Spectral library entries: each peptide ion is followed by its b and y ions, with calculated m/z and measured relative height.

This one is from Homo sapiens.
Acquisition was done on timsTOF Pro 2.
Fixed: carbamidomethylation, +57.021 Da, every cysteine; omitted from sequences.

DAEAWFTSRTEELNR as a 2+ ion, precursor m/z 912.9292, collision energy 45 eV
402.25 100 = y3
316.11 88 = b3
387.15 83 = b4
1294.57 73 = b11
1064.48 72 = b9
1650.74 69 = b14
531.29 65 = y4
1536.70 65 = b13
761.38 64 = y6
917.48 38 = y7

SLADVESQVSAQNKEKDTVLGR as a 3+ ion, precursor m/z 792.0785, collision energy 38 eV
1087.53 100 = b11
1358.74 68 = y12
679.87 64 = y12(2+)
1052.04 55 = y19(2+)
387.19 53 = b4
1087.56 52 = y20(2+)
880.47 49 = y16(2+)
723.39 48 = y13(2+)
545.34 43 = y5
772.92 43 = y14(2+)
660.37 41 = y6
994.52 39 = y18(2+)
459.26 39 = y8(2+)
793.89 38 = b15(2+)
486.26 38 = b5
836.95 38 = y15(2+)
944.99 38 = y17(2+)
1215.59 34 = b12
702.33 28 = b7
1015.51 27 = b19(2+)
615.30 12 = b6

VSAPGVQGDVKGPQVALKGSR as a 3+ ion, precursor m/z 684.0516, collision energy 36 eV
770.43 100 = y15(2+)
819.97 65 = y16(2+)
478.29 62 = y9(2+)
706.40 62 = y14(2+)
848.48 59 = y17(2+)
620.38 54 = y12(2+)
506.80 53 = y10(2+)
570.85 51 = y11(2+)
1012.59 50 = y10
639.35 46 = b7
976.04 43 = y20(2+)
631.39 39 = y6
1140.68 38 = y11
897.01 38 = y18(2+)
932.52 38 = y19(2+)
511.29 37 = b6
858.52 36 = y8
447.27 36 = y4
730.46 32 = y7
955.57 25 = y9
355.20 24 = b4
1095.58 13 = b12
412.22 6 = b5
560.35 6 = y5

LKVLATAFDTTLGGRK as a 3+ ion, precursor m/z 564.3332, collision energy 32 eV
725.41 100 = y14(2+)
417.26 85 = y4
454.34 82 = b4
366.72 58 = y7(2+)
619.33 56 = y12(2+)
583.81 56 = y11(2+)
732.44 55 = y7
994.53 53 = y9
530.34 48 = y5
533.29 41 = y10(2+)
697.46 41 = b7
847.46 40 = y8
525.38 38 = b5
1166.62 36 = y11
631.39 36 = y6
1065.57 35 = y10
341.25 34 = b3
789.45 33 = y15(2+)
675.87 32 = y13(2+)
424.24 30 = y8(2+)
844.53 29 = b8
242.19 28 = b2
626.42 24 = b6
497.77 21 = y9(2+)
1237.65 21 = y12
959.56 14 = b9

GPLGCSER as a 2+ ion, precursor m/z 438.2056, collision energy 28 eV
608.25 100 = y5
721.33 90 = y6
391.19 24 = y3
551.22 20 = y4
572.25 18 = b6
268.17 14 = b3
818.38 3 = y7

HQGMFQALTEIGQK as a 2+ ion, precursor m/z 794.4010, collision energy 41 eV
332.19 100 = y3
729.31 97 = b6
675.37 70 = y6
266.12 67 = b2
574.32 64 = y5
601.26 63 = b5
859.49 63 = y8
1265.66 60 = y11
788.45 59 = y7
987.55 55 = y9
1143.53 42 = b10
800.35 33 = b7
1014.48 30 = b9
913.43 29 = b8
1322.68 7 = y12